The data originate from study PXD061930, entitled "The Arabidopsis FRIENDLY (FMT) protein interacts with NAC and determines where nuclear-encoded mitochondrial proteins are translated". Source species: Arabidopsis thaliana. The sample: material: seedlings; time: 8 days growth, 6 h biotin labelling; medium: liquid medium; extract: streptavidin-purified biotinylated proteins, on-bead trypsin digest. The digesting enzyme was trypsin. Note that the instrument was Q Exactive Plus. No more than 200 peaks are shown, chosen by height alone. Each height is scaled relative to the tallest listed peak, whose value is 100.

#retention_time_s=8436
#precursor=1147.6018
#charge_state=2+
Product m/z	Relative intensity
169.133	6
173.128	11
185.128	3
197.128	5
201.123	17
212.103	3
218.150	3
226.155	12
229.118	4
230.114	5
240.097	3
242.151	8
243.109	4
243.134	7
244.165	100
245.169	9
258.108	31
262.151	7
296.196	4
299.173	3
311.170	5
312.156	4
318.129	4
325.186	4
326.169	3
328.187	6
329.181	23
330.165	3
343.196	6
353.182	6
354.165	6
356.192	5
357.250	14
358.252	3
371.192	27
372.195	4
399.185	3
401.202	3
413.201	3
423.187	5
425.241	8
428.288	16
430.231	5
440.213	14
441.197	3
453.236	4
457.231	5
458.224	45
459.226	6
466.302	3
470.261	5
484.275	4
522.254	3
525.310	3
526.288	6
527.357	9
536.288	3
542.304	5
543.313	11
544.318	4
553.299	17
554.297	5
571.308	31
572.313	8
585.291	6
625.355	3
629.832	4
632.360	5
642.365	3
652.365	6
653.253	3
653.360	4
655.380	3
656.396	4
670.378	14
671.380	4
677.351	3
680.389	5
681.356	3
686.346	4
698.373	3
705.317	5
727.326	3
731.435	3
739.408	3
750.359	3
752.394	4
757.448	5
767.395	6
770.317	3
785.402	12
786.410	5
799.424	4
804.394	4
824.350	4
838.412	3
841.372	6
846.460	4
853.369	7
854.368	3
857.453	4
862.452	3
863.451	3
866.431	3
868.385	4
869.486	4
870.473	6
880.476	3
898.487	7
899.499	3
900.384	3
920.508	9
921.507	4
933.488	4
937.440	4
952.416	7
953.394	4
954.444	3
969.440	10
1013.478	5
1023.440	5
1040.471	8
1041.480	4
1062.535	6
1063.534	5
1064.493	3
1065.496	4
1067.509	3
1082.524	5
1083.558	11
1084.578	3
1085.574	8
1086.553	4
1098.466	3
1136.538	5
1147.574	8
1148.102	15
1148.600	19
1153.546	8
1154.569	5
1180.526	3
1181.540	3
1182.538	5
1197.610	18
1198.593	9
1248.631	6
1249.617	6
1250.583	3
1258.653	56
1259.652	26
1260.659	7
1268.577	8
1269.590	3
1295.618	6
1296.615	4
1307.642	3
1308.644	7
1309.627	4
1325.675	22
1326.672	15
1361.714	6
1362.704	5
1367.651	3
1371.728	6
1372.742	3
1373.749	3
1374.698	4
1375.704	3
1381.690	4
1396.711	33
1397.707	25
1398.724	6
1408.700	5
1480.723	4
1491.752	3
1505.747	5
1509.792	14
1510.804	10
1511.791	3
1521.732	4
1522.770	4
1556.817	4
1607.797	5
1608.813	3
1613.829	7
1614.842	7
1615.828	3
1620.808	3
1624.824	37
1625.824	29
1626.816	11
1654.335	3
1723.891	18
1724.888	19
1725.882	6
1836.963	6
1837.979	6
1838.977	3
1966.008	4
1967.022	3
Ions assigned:
- y2 +PK, 244.165
- y3 +I, 357.250
- y4 +A, 428.288
- y5 +V, 527.357
- y6 +E, 656.396
- y7 +T, 757.448
- y8 +Y, 920.508
- y10 +NY, 1197.610
- y11 +Q, 1325.675
- y12 +A, 1396.711
- y13 +L, 1509.792
- y14 +D, 1624.824
- y15 +V, 1723.891
- y15 2+, 862.452
- y16 +L, 1836.963
- y17 +E, 1966.008
- b2 +SL, 201.123
- b3 +Q, 329.181
- b4 +E, 458.224
- b5 +L, 571.308
- b6 +V, 670.378
- b7 +D, 785.402
- b8 +L, 898.487
- b12, 1374.698
- y2-H2O, 226.155
- y11-NH3, 1308.644
- y14-NH3, 1607.797
- y14-NH3 2+, 804.394
- b3-H2O, 311.170
- b3-NH3, 312.156
- b4-H2O, 440.213
- b4-NH3, 441.197
- b5-H2O, 553.299
- b6-H2O, 652.365
- b7-H2O, 767.395
- b8-H2O, 880.476
- a2, 173.128
- a4, 430.231
- a5, 543.313
- internal-LA, 185.128
- internal-DL, 229.118
- internal-QE-CO, 230.114
- internal-QE-H2O, 240.097
- internal-LQ, 242.151
- internal-QN, 243.109
- internal-EL, 243.134
- internal-QE, 258.108
- internal-LVD, 328.187
- internal-TEV, 330.165
- internal-LQE-H2O, 353.182
- internal-LQE, 371.192
- internal-TEVA, 401.202
- internal-ELVD, 457.231
- internal-QELV, 470.261
- internal-LQEL, 484.275
- y2 13C, 245.169
- y3 13C, 358.252
- internal-LQE 13C, 372.195
- b4 13C, 459.226
- a5 13C, 544.318
- b5-H2O 13C, 554.297
- b5 13C, 572.313
- b6 13C, 671.380
- b7 13C, 786.410
- y8 13C, 921.507
- y11 13C, 1326.672
- b12 13C, 1375.704
- y12 13C, 1397.707
- y13 13C, 1510.804
- y14-NH3 13C, 1608.813
- y14 13C, 1625.824
- y14 13C2, 1626.816
- y15 13C, 1724.888
- y15 13C2, 1725.882
- y16 13C, 1837.979
- y16 13C2, 1838.977
- y17 13C, 1967.022
Sequences that fit:
1. SLQELVDLAQNYYTEVAIPK: 99%
Molecular formula: C104H164N24O34 | Precursor error: +2.1 ppm | Share of listed intensity explained: 58% | Cleavages seen: 16 of 19 | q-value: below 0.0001 | Order not fixed by the main ion series: S1-L2, N11-Y12, P19-K20